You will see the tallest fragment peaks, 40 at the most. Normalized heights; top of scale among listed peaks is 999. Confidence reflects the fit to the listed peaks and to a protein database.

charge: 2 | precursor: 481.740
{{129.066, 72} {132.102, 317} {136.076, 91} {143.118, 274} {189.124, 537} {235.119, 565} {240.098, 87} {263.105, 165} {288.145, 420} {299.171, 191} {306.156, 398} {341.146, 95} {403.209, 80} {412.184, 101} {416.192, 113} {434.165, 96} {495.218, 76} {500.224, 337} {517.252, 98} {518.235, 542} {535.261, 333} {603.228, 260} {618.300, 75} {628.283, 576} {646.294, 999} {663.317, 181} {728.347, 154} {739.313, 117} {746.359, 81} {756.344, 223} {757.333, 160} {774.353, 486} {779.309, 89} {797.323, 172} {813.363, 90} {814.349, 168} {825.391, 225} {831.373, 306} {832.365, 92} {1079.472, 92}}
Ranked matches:
1. HPAPDQQGL (almost certain)
Mods: none
Calculated mass: 961.4617 Da
Share of listed intensity explained: 72%
Source protein: Myosin-IIIb (MYO3B, Q8WXR4)
Organism: Homo sapiens
Measured neutral mass: 961.465 Da
Order not fixed by the main ion series: H1-P2
Annotation: 132.102 -> y(1), 189.124 -> y(2), 235.119 -> b(2), 288.145 -> b(3)-H2O, 299.171 -> y(3)-H2O, 306.156 -> b(3), 341.146 -> internal PDQ, 403.209 -> b(4), 412.184 -> internal APDQ, 416.192 -> b(8) 2+, 500.224 -> b(5)-H2O, 518.235 -> b(5), 618.300 -> a(6), 628.283 -> b(6)-H2O, 646.294 -> b(6), 746.359 -> a(7), 756.344 -> b(7)-H2O, 757.333 -> b(7)-NH3, 774.353 -> b(7), 813.363 -> b(8)-H2O, 814.349 -> b(8)-NH3, 831.373 -> b(8)

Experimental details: Species: Homo sapiens. Sample details: strain: C1R.B*35:01; material: B-lymphoblastoid cells; genotype: transfected with HLA-B*35:01; treatment: uninfected; extract: HLA class I peptides immunopurified with W6/32 antibody; fraction: pool 7. Enzyme: none (no digestion step). Measured on Q Exactive.